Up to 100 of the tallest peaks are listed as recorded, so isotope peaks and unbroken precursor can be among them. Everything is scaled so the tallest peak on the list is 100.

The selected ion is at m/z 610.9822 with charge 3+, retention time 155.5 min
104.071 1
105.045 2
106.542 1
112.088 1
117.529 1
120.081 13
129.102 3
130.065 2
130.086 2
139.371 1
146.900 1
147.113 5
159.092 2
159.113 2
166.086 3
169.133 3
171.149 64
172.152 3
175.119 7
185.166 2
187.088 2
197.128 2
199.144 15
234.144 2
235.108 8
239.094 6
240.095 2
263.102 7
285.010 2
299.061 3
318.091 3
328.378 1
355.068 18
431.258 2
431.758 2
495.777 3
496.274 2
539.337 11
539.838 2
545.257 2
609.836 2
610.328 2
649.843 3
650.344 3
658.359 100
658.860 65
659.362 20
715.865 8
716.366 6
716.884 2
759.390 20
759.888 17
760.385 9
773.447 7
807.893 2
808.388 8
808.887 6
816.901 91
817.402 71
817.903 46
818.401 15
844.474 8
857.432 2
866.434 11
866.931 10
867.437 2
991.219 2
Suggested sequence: VVN(deam)SDPVEEAIRFAQR
Est. probability: 99%
Molecular formula: C79H127N23O27; Mass error: -1.3 ppm; Matched intensity: 86%; Organism: Homo sapiens; Order taken from the database: P6-E8, A10-Q15
What each peak is:
  175.12 y1
  431.26 y7^2+
  495.78 y8^2+
  658.36 y11^2+
  715.87 y12^2+
  759.39 y13^2+
  816.90 y14^2+
  866.43 y15^2+
  199.14 b2
  773.45 y6-NH3
  844.47 y7-NH3
  649.84 y11-NH3^2+
  807.89 y14-H2O^2+
  808.39 y14-NH3^2+
  857.43 y15-H2O^2+
  171.15 a2
  169.13 internal PV-CO
  197.13 internal PV
  318.09 internal N(deam)SD
  112.09 imm. R-NH3
  120.08 imm. F
  172.15 a2 isotope
  431.76 y7^2+ isotope
  496.27 y8^2+ isotope
  650.34 y11-NH3^2+ isotope
  658.86 y11^2+ isotope
  659.36 y11^2+ 2nd isotope
  716.37 y12^2+ isotope
  759.89 y13^2+ isotope
  760.39 y13^2+ 2nd isotope
  808.89 y14-NH3^2+ isotope
  817.40 y14^2+ isotope
  817.90 y14^2+ 2nd isotope
  818.40 y14^2+ 3rd isotope
  866.93 y15^2+ isotope
  867.44 y15^2+ 2nd isotope

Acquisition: The sample is from Homo sapiens. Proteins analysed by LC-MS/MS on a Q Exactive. Conditions of this sample: method: Q Exactive, LC-MS/MS. Enzyme used for proteolysis: trypsin. Fragmentation by HCD.